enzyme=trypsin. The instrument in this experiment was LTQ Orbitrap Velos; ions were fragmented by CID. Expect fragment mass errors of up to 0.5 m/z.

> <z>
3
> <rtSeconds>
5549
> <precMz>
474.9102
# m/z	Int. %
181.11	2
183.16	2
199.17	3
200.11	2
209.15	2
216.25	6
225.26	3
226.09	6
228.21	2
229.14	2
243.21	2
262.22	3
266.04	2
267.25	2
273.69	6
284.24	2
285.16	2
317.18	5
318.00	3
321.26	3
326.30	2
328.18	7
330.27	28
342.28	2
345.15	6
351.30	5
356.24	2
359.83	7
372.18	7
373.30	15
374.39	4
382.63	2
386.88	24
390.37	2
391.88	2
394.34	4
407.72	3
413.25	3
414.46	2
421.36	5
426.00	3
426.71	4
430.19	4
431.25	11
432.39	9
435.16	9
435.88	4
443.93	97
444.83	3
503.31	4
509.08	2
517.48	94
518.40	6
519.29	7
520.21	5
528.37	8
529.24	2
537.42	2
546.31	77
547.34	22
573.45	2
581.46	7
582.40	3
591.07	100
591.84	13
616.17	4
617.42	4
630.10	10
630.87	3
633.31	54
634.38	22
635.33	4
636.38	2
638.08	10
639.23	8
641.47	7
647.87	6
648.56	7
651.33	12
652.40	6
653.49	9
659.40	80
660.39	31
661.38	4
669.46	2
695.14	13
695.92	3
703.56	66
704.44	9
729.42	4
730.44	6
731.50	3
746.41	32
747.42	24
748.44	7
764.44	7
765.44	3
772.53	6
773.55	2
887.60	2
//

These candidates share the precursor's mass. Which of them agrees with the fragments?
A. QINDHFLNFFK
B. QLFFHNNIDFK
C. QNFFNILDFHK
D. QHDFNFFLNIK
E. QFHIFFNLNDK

The peptide is QNFFNILDFHK (C). b and y ions matched: 5 for A, 8 for B, 19 for C, 9 for D and 5 for E.

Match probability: 0.99
Peak annotations:
330.27: y_5++
386.88: y_6++
431.25: y_3+
443.93: y_7++
517.48: y_8++
528.37: y_4-H2O+
529.24: y_4-H2O+ 13C
546.31: y_4+
547.34: y_4+ 13C
591.07: y_9++
630.10: b_10-H2O++
651.33: b_5+
652.40: b_5+ 13C
659.40: y_5+
660.39: y_5+ 13C
746.41: b_6-H2O+
764.44: b_6+
765.44: b_6+ 13C
772.53: y_6+
773.55: y_6+ 13C